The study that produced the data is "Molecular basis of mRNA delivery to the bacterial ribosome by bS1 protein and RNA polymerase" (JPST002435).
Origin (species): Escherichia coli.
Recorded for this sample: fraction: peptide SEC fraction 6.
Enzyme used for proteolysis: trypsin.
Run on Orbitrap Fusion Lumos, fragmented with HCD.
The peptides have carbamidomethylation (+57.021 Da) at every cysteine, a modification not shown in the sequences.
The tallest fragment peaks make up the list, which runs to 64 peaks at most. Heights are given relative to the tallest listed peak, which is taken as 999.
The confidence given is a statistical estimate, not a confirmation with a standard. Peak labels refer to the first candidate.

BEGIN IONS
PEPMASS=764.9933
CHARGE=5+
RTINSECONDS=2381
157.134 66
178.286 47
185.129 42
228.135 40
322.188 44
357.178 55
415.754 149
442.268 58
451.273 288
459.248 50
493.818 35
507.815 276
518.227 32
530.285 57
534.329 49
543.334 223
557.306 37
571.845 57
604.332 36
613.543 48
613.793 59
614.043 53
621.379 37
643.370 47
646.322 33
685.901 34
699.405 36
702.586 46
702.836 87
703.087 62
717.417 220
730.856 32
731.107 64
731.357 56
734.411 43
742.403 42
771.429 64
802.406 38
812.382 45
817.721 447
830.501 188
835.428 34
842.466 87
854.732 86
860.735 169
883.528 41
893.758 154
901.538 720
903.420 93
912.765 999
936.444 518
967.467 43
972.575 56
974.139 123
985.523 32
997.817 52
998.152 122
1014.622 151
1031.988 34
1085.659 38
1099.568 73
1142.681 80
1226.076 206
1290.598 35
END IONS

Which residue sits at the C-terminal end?
R = arginine.

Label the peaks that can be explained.
322.188 (y2); 459.248 (y3); 530.285 (y4); 643.370 (y5); 771.429 (y6); 842.466 (y7); 985.523 (y8); 1099.568 (y9); 903.420 (y15^2); 967.467 (y16^2); 1031.988 (y17^2); 1226.076 (y20^2); 817.721 (y20^3); 1290.598 (y21^2); 860.735 (y21^3); 893.758 (y22^3); 912.765 (y23^3); 936.444 (y24^3); 974.139 (y25^3); 997.817 (y26^3); 604.332 (b6); 717.417 (b7); 830.501 (b8); 415.754 (b8^2); 901.538 (b9); 451.273 (b9^2); 1014.622 (b10); 507.815 (b10^2); 1085.659 (b11); 543.334 (b11^2); 1142.681 (b12); 571.845 (b12^2); 621.379 (b13^2); 685.901 (b14^2); 699.405 (b7-18); 883.528 (b9-18); 442.268 (b9-18^2); 534.329 (b11-18^2); 157.134 (internal LA-28); 185.129 (internal LA); 228.135 (internal AGV); 357.178 (internal AGVE); 518.227 (internal EPYQ); 646.322 (internal PYQEK); 998.152 (y26^3 iso1)

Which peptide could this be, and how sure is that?
KTSSLSILAIAGVEPYQEKPGEEYMNE[Methyl]AQLAHFR - 90%

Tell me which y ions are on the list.
y2, y3, y4, y5, y6, y7, y8, y9, y15, y16, y17, y20, y21, y22, y23, y24, y25 and y26.